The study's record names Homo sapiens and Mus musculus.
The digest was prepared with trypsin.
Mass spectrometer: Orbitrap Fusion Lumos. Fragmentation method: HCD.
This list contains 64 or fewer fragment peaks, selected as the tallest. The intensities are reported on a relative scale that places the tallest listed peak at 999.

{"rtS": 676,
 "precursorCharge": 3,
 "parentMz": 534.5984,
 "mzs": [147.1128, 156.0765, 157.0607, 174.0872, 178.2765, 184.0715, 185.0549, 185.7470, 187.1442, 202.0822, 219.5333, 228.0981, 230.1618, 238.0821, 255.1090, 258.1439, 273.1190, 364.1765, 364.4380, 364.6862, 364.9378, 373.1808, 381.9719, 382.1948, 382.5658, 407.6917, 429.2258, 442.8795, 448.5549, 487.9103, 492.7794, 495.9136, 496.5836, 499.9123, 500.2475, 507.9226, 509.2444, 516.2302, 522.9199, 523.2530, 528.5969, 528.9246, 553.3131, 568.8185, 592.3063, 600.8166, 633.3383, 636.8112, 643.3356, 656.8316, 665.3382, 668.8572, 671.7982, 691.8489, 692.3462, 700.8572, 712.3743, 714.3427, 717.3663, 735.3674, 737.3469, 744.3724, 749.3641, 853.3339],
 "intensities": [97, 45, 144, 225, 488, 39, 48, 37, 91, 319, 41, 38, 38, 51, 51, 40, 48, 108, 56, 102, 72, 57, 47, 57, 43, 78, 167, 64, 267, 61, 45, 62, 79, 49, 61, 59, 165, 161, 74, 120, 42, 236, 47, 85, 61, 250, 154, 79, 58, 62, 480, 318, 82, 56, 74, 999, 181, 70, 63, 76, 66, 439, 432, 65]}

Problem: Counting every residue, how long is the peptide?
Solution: Residue count: 14.

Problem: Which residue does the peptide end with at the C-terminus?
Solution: K (lysine).

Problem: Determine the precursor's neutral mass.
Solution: By the relation M = (m/z − 1.00728) × 3, M is 1600.773 Da.

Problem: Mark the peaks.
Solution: 700.86 (y12++), 665.34 (y11++), 744.37 (y13++), 202.08 (b2), 668.86 (y12-CH4SO++), 600.82 (y10++), 528.92 (precursor-NH3+++), 174.09 (a2), 712.37 (y13-CH4SO++), 633.34 (y11-CH4SO++), 147.11 (y1), 568.82 (y10-CH4SO++), 671.80 (b12++), 496.58 (y13+++), 735.37 (y13-H2O++), 692.35 (y12-NH3++), 592.31 (y10-NH3++), 691.85 (y12-H2O++), 255.11 (b3-H2O), 185.05 (b2-NH3), 273.12 (b3), 492.78 (y8++), 528.60 (precursor-H2O+++), 184.07 (b2-H2O)

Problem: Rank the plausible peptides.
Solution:
- NSAESEGM[Oxidation]RRAHIK 99%